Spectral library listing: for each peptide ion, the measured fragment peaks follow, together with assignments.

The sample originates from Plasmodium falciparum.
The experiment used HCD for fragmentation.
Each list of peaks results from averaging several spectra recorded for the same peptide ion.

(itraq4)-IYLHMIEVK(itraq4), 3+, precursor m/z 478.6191
(534.341, 100%)(b3) (291.215, 100%)(y1) (390.284, 98%)(y2) (501.316, 73%)(y3-H2O) (632.411, 65%)(y4)
(519.326, 62%)(y3) (506.346, 49%)(a3) (421.257, 49%)(b2) (671.401, 27%)(b4) (145.109, 27%)(intact tag)
(597.409, 27%) (643.406, 24%)(a4) (110.071, 23%)(imm(H)) (763.452, 17%)(y5) (542.321, 16%)
(700.436, 13%) (258.193, 12%)(b1) (813.523, 11%) (655.406, 11%) (388.270, 10%)
(404.299, 10%) (136.076, 8%)(imm(Y)) (230.198, 8%)(a1) (246.193, 8%) (348.237, 8%)
(629.460, 8%) (611.298, 8%) (374.253, 7%) (172.116, 7%) (587.352, 6%)
(521.324, 6%) (446.798, 6%) (499.310, 6%) (429.135, 6%) (336.203, 6%)(b4++)
(429.237, 6%) (724.381, 6%) (549.315, 5%) (175.119, 5%) (533.339, 5%)
(146.096, 5%) (487.337, 5%) (322.206, 5%) (178.134, 5%) (438.284, 5%)
(301.200, 5%) (274.189, 5%)(y1-NH3) (251.150, 5%)(int. LH) (530.390, 4%) (532.336, 4%)
(458.309, 4%) (225.098, 4%) (217.137, 4%) (463.261, 4%) (387.272, 4%)
(364.181, 4%) (392.262, 4%) (289.210, 4%) (228.182, 4%) (163.119, 4%)
(280.178, 4%) (760.472, 4%) (301.235, 3%) (514.325, 3%)
Chance of being right: 99%

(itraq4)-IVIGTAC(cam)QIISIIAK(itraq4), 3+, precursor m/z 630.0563
(291.217, 100%)(y1) (362.255, 93%)(y2) (475.340, 84%)(y3) (675.456, 79%)(y5) (429.225, 50%)
(788.541, 44%)(y6) (699.456, 44%)(b6) (202.108, 42%) (987.547, 37%)(b8) (357.264, 37%)(b2)
(199.134, 36%) (610.409, 35%)(b5-H2O) (681.446, 33%)(b6-H2O) (470.349, 33%)(b3) (133.044, 31%)(imm(C(cam)))
(855.545, 31%) (628.420, 29%)(b5) (289.098, 28%)(int. C(cam)Q) (136.076, 28%) (572.354, 26%)
(588.423, 24%)(y4) (201.124, 22%)(int. IS) (341.226, 22%) (527.370, 19%)(b4) (350.232, 18%)
(129.103, 17%) (185.166, 17%)(int. VI-CO) (945.493, 17%) (101.071, 16%)(imm(Q)) (859.490, 15%)(b7)
(123.117, 15%) (145.108, 15%)(intact tag) (296.198, 14%) (110.072, 14%) (173.129, 13%)(int. IS-CO)
(199.182, 13%)(int. II-CO) (518.345, 12%) (258.196, 12%)(b1) (159.092, 12%) (768.480, 11%)
(178.065, 11%) (133.086, 11%) (217.135, 11%) (405.260, 11%) (404.302, 11%)
(245.129, 11%) (731.387, 10%) (260.114, 10%) (227.176, 10%)(int. II) (175.120, 8%)
(348.239, 8%) (145.114, 8%) (197.130, 8%) (242.151, 8%)(int. QI) (183.150, 8%)
(189.087, 7%) (897.541, 7%) (297.145, 7%) (385.244, 7%)(int. SIIA) (228.135, 7%)
(213.161, 7%)(int. VI) (211.145, 6%) (319.249, 6%) (147.113, 6%)
Chance of being right: 99%

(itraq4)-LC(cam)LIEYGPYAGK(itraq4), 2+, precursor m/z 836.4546
(531.309, 100%)(b3) (736.412, 81%)(y6) (348.237, 76%)(y2) (418.225, 64%)(b2) (291.215, 63%)(y1)
(679.391, 59%)(y5) (419.274, 55%)(y3) (644.393, 46%)(b4) (145.108, 44%)(intact tag) (773.436, 43%)(b5)
(899.476, 41%)(y7) (503.315, 33%)(a3) (440.300, 31%) (1028.519, 25%)(y8) (258.193, 22%)(b1)
(136.076, 19%)(imm(Y)) (110.071, 14%) (230.198, 13%)(a1) (616.398, 12%)(a4) (1141.602, 11%)(y9)
(1010.508, 11%)(y8-H2O) (582.338, 10%)(y4) (327.216, 10%) (390.230, 10%)(a2) (228.182, 9%)
(274.122, 9%)(int. C(cam)L) (175.119, 8%) (404.299, 7%) (936.500, 7%)(b6) (129.102, 7%)
(388.268, 7%) (246.127, 7%)(int. C(cam)L-CO) (387.207, 6%)(int. C(cam)LI) (233.129, 6%)(int. PY-CO) (993.520, 6%)(b7)
(243.134, 6%)(int. IE) (412.305, 6%) (155.082, 5%)(int. GP) (301.200, 5%) (127.087, 4%)(int. GP-CO)
(718.406, 4%) (530.307, 4%) (133.043, 4%)(imm(C(cam))) (212.103, 4%) (228.135, 4%)
(402.246, 4%)(y3-NH3) (261.124, 4%)(int. PY) (378.247, 4%) (197.129, 4%) (157.097, 4%)
(389.183, 4%)(int. GPYA) (529.305, 4%) (735.412, 4%) (908.508, 4%)(a6) (246.193, 3%)
(169.097, 3%) (199.181, 3%) (183.150, 3%) (745.440, 3%)(a5) (147.113, 3%)
(346.233, 3%) (405.260, 3%) (592.315, 3%) (156.077, 3%)
Chance of being right: 99%

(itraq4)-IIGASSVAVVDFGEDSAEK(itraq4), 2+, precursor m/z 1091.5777
(578.329, 100%)(y4) (291.216, 85%)(y1) (499.338, 84%)(b4) (1026.490, 75%)(y8) (145.108, 72%)(intact tag)
(655.392, 69%)(b6-H2O) (258.194, 66%)(b1) (428.300, 61%)(b3) (843.509, 60%)(b8) (754.460, 56%)(b7-H2O)
(420.259, 42%)(y2) (1141.517, 40%)(y9) (879.420, 40%)(y7) (586.370, 39%)(b5) (1240.586, 37%)(y10)
(230.198, 31%)(a1) (371.279, 31%)(b2) (637.381, 30%) (693.356, 29%)(y5) (673.403, 29%)(b6)
(568.359, 28%)(b5-H2O) (491.296, 26%)(y3) (1410.691, 23%)(y12) (471.342, 20%)(a4) (772.472, 19%)(b7)
(145.113, 18%) (1339.659, 16%)(y11) (402.248, 14%)(y2-H2O) (1048.563, 13%) (942.578, 13%)(b9)
(175.119, 12%) (110.072, 11%) (1074.550, 10%) (822.397, 10%)(y6) (228.181, 9%)
(558.373, 8%)(a5) (744.475, 8%)(a7) (136.076, 8%) (159.092, 7%) (340.189, 7%)
(670.330, 7%)(y11++) (934.523, 6%) (258.145, 6%)(int. SVA) (645.406, 6%)(a6) (129.102, 6%)
(242.150, 6%)(int. IGA) (534.248, 6%) (605.286, 6%) (644.297, 6%) (1008.480, 5%)(y8-H2O)
(825.495, 5%)(b8-H2O) (477.282, 5%) (343.283, 5%)(a2) (1123.500, 5%)(y9-H2O) (593.366, 5%)
(1166.518, 5%) (171.113, 5%)(int. IG) (345.178, 5%)(int. ASSV) (591.290, 5%) (147.113, 5%)
(1683.823, 5%)(y15) (1509.760, 5%)(y13) (127.087, 5%) (1596.798, 5%)(y14)
Chance of being right: 99%

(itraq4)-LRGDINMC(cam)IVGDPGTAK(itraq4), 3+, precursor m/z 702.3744
(617.374, 100%)(y5) (507.269, 39%) (538.777, 32%) (291.215, 23%)(y1) (552.774, 20%)(b8++)
(407.239, 20%)(b6++) (813.470, 14%)(b6) (362.252, 14%)(y2) (520.322, 14%)(y4) (599.364, 12%)(y5-H2O)
(944.512, 11%)(b7) (629.374, 11%) (789.422, 10%)(y7) (586.344, 10%)(b4) (472.759, 9%)(b7++)
(481.272, 9%) (463.300, 8%)(y3) (888.493, 7%)(y8) (609.318, 6%)(b9++) (388.268, 6%)
(498.758, 5%) (1013.529, 5%) (145.109, 5%)(intact tag) (502.310, 5%)(y4-H2O) (293.675, 4%)(b4++)
(563.811, 4%) (656.410, 4%) (577.275, 4%) (530.265, 4%) (981.567, 4%)
(699.428, 4%)(b5) (916.516, 4%)(a7) (405.258, 3%) (569.317, 3%)(b4-NH3) (572.317, 3%)
(616.376, 3%) (662.713, 3%) (977.477, 3%) (1001.494, 3%) (680.369, 3%)
(595.318, 3%) (732.402, 3%)(y6) (458.761, 2%) (744.877, 2%)(b12++) (136.075, 2%)
(533.318, 2%) (544.262, 2%)(b8-NH3++) (573.346, 2%) (429.258, 2%) (516.292, 2%)
(796.441, 2%)(b6-NH3) (538.275, 2%) (744.402, 2%) (662.373, 2%) (401.262, 2%)
(680.429, 2%) (571.363, 2%) (685.434, 2%) (692.307, 2%) (390.284, 2%)
(228.183, 2%) (175.118, 2%) (163.119, 2%) (393.241, 2%)
Chance of being right: 99%

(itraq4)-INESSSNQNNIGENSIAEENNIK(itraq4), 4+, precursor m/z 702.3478
(291.216, 100%)(y1) (136.076, 35%) (404.301, 35%)(y2) (961.513, 26%)(y7) (518.344, 24%)(y3)
(501.281, 20%)(b3) (229.094, 18%)(int. NN) (632.388, 18%)(y4) (110.072, 17%) (202.083, 16%)(int. SN)
(102.055, 15%)(imm(E)) (145.108, 15%)(intact tag) (143.118, 15%) (184.073, 13%)(int. SN-H2O) (761.432, 13%)(y5)
(657.338, 13%)(b5-H2O) (226.083, 12%)(int. NE-H2O) (256.203, 12%) (890.478, 12%)(y6) (675.347, 12%)(b5)
(200.140, 11%)(int. NI-CO) (212.068, 11%) (405.260, 11%) (244.094, 11%)(int. NE) (876.423, 11%)(b7)
(230.078, 11%) (372.238, 10%)(b2) (129.103, 10%) (944.489, 10%)(y7-NH3) (616.787, 10%)
(744.359, 9%) (370.138, 9%) (228.135, 9%)(int. NI) (201.088, 8%)(int. AE) (570.304, 8%)(b4-H2O)
(608.276, 8%) (187.072, 8%)(int. GE) (1004.482, 8%)(b8) (388.148, 8%)(int. GENS) (228.183, 7%)
(378.249, 7%) (673.332, 7%) (502.745, 7%) (133.061, 7%) (226.120, 7%)
(313.116, 7%) (485.324, 7%) (101.071, 7%)(imm(Q)) (156.077, 6%) (340.127, 6%)
(258.194, 6%)(b1) (243.110, 6%)(int. NQ) (873.453, 6%)(y6-NH3) (241.083, 6%) (858.401, 6%)
(615.362, 6%)(y4-NH3) (762.371, 6%) (185.057, 6%) (173.093, 6%)(int. AE-CO) (301.116, 6%)(int. GEN)
(1232.569, 6%)(b10) (175.120, 6%) (147.113, 6%) (584.392, 6%)
Chance of being right: 99%